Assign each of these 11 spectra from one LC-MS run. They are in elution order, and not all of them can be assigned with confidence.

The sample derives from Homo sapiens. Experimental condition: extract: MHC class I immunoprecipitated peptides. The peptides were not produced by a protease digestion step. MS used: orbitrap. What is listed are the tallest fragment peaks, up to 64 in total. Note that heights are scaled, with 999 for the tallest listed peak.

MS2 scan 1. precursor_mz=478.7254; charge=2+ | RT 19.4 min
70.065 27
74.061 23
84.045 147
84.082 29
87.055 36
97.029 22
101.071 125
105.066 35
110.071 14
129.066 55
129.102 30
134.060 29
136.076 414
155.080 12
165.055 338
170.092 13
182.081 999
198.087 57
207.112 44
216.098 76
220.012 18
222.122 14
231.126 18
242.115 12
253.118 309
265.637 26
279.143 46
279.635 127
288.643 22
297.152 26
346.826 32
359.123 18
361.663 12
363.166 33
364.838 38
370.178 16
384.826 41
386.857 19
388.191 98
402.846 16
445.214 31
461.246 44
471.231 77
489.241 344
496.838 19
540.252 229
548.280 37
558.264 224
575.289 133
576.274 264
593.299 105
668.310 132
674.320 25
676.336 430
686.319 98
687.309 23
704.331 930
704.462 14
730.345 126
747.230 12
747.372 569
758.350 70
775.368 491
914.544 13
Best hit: no reliable match

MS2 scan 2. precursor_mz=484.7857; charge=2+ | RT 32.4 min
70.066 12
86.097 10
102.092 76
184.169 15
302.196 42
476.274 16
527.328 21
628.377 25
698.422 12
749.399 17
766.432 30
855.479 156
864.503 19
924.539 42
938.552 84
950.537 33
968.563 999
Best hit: LRGDPARAL
Confidence in the match: 0.70
Explained peaks:
968.563 parent
855.479 y8
766.432 b7
527.328 y5
749.399 b7-NH3
476.274 parent-NH3++
70.066 imm(P)
86.097 imm(L/I)

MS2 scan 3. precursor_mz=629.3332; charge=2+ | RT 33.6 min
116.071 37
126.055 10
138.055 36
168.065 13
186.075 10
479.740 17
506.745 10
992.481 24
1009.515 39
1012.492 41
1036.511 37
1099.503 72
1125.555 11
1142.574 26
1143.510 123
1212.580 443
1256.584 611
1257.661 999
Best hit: unassigned

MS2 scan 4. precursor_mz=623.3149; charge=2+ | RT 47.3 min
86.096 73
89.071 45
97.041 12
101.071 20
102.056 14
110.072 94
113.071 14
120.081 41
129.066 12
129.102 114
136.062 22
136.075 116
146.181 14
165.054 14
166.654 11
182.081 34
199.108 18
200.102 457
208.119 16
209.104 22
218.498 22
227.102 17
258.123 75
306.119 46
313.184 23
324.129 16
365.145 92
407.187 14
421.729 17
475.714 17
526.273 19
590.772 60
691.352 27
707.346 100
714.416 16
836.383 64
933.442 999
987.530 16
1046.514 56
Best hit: AQIPESGRPQY
Confidence in the match: 0.98
Explained peaks:
933.442 y8
200.102 b2
136.075 imm(Y)
707.346 y6
86.096 imm(L/I)
836.383 y7
1046.514 y9
182.081 y1
313.184 b3
101.071 imm(Q)
199.108 internal-PE-CO
227.102 internal-PE
102.056 imm(E)
407.187 y3

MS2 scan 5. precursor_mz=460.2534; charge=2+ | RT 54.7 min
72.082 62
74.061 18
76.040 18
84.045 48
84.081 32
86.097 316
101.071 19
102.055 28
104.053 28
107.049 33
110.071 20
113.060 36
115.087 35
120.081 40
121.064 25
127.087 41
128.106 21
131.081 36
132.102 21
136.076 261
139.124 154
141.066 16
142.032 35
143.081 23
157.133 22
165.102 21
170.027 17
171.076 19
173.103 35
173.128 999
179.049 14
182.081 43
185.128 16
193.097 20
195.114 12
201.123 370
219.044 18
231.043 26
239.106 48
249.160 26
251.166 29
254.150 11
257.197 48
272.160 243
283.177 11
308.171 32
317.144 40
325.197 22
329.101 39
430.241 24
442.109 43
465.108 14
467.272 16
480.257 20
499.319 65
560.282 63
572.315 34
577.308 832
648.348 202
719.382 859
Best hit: SIAAPARSF
Confidence in the match: 0.90
Explained peaks:
173.128 a2
719.382 y7
577.308 y5
201.123 b2
86.097 imm(L/I)
272.160 b3
648.348 y6
560.282 y5-NH3
120.081 imm(F)
115.087 internal-AA-CO
143.081 internal-AA
325.197 internal-PAR
157.133 internal-IA-CO
480.257 y4
185.128 internal-IA
254.150 b3-H2O

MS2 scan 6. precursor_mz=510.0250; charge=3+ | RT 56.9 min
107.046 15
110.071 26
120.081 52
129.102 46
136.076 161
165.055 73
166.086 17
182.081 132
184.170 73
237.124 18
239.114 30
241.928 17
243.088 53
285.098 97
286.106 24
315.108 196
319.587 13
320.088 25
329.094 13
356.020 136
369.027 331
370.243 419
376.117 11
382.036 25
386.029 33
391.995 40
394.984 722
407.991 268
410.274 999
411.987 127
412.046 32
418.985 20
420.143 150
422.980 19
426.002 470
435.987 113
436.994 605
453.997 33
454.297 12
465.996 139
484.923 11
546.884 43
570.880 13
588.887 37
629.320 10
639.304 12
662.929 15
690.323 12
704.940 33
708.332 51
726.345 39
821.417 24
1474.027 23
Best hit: unassigned

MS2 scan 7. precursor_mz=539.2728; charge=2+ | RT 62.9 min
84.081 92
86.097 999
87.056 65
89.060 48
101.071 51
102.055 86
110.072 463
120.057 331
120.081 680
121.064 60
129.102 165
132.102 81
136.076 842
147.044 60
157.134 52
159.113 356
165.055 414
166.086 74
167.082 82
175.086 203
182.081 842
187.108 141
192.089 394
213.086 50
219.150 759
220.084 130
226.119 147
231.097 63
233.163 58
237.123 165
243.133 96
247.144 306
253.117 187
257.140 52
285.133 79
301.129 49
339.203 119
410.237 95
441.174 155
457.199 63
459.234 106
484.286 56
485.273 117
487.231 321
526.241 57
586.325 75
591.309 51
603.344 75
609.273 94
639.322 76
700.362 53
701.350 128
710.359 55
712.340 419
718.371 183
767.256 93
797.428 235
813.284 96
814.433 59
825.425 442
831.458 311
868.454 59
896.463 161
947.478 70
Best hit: SVYHPQLAY
Confidence in the match: 0.90
Explained peaks:
86.097 imm(L/I)
136.076 imm(Y)
182.081 y1
110.072 imm(H)
825.425 b7
712.340 b6
159.113 a2
487.231 b4
797.428 a7
253.117 y2
896.463 b8
226.119 internal-PQ
187.108 b2
339.203 internal-PQL
459.234 a4
410.237 internal-PQLA
526.241 internal-YHPQ
591.309 y5
101.071 imm(Q)
301.129 internal-YH

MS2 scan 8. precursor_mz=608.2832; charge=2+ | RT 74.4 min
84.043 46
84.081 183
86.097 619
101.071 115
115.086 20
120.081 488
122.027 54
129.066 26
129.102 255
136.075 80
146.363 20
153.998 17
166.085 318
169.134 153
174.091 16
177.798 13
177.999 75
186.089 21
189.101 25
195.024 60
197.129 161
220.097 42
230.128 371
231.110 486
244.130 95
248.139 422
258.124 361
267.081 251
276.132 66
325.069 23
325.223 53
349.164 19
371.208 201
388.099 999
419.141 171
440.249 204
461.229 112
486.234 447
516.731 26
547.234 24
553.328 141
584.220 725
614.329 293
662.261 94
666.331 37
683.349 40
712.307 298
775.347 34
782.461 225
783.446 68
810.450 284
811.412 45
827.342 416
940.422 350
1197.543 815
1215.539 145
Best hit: no confident match

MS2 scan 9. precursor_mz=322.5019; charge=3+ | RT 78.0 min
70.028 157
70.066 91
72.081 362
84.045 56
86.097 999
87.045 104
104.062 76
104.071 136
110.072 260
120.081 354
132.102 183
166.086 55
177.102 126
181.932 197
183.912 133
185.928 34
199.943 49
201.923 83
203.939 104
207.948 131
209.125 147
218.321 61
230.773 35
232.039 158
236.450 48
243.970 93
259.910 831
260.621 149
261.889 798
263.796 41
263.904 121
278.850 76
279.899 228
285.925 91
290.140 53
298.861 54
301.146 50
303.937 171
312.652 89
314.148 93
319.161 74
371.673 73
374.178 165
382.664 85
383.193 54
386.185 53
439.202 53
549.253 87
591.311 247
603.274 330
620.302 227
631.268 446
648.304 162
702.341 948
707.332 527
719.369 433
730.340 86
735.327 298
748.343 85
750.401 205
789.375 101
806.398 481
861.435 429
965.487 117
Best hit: no peptide assigned

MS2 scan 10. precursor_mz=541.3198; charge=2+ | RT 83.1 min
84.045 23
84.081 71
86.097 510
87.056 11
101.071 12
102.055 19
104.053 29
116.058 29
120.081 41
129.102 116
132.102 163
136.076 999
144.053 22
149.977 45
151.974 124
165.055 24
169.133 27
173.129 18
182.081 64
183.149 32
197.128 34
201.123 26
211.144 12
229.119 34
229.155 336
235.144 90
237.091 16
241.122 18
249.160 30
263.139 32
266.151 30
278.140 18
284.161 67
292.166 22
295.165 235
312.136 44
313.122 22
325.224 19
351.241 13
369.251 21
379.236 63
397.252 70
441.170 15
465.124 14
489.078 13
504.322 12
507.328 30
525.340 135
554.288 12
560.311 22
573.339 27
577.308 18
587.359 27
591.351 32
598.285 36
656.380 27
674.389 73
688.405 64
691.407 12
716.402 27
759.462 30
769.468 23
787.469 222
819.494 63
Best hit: no peptide assigned

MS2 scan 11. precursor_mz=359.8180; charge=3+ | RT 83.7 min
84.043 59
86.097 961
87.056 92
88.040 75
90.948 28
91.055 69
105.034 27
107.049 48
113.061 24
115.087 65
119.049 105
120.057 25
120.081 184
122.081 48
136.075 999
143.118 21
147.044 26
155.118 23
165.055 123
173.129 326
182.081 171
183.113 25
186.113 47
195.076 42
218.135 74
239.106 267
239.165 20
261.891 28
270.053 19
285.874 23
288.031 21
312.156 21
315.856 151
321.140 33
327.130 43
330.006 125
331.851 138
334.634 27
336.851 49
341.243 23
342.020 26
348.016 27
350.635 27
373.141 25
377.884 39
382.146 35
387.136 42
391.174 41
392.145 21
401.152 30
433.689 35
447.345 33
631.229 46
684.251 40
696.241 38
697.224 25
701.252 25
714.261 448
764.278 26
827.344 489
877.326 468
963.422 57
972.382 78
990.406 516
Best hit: SYLCTCPAGY
Confidence in the match: 0.45
Explained peaks:
136.075 imm(Y)
86.097 imm(L/I)
990.406 y9
827.344 y8
714.261 y7
239.106 y2
182.081 y1